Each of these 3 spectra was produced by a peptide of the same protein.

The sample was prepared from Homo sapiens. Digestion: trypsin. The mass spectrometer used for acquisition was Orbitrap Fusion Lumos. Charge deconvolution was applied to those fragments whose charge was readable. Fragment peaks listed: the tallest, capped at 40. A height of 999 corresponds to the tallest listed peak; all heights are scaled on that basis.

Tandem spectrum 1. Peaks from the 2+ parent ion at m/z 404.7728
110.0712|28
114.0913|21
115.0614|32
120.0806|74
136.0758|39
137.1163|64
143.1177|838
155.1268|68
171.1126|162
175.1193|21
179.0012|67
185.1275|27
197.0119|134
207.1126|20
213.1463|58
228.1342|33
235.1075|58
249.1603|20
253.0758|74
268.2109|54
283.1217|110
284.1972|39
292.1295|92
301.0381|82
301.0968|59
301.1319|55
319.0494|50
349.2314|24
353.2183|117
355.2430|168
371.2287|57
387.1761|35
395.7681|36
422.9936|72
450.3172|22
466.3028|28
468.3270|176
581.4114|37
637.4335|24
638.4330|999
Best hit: GLGILSLK[Label:13C(6)15N(2)] (prob. 99%)
Assigned peaks: 155.1268: y1+; 268.2109: y2+; 355.2430: y3+; 468.3270: y4+; 581.4114: y5+; 638.4330: y6+; 171.1126: b2+; 228.1342: b3+; 137.1163: y1-H2O+; 450.3172: y4-H2O+; 143.1177: a2+; 395.7681: precursor-H2O++; 284.1972: int(LGI); 371.2287: int(GILS)

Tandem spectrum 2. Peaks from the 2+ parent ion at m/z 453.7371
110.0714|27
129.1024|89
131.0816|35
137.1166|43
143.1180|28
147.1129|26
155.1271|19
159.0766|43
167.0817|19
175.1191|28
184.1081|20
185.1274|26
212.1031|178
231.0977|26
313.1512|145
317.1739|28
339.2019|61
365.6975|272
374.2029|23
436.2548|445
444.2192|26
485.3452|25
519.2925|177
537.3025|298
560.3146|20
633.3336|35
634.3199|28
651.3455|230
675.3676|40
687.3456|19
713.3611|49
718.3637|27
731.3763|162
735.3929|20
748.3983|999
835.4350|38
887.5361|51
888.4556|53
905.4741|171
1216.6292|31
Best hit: ASPNTPPGR[Label:13C(6)15N(4)] (prob. 99%)
Assigned peaks: 185.1274: y1+; 339.2019: y3+; 436.2548: y4+; 537.3025: y5+; 651.3455: y6+; 748.3983: y7+; 835.4350: y8+; 159.0766: b2+; 519.2925: y5-H2O+; 633.3336: y6-H2O+; 634.3199: y6-NH3+; 317.1739: y6-H2O++; 731.3763: y7-NH3+; 365.6975: y7-H2O++; 131.0816: a2+; 184.1081: int(PN-CO); 212.1031: int(PN); 313.1512: int(PNT)

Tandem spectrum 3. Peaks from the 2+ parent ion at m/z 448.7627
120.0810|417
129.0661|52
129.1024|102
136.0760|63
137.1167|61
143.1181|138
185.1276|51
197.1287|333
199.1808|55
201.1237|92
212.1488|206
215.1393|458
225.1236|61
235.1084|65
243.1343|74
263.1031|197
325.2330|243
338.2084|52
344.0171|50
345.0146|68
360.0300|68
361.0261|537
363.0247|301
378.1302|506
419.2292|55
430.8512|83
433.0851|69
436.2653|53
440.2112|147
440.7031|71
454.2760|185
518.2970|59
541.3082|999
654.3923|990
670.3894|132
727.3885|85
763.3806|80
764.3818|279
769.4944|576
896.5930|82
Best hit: EILSELGK[Label:13C(6)15N(2)] (prob. 99%)
Assigned peaks: 212.1488: y2+; 325.2330: y3+; 454.2760: y4+; 541.3082: y5+; 654.3923: y6+; 243.1343: b2+; 137.1167: y1-H2O+; 436.2653: y4-H2O+; 225.1236: b2-H2O+; 338.2084: b3-H2O+; 215.1393: a2+; 201.1237: int(LS)

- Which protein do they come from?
  Stalled ribosome sensor GCN1 (GCN1, Q92616).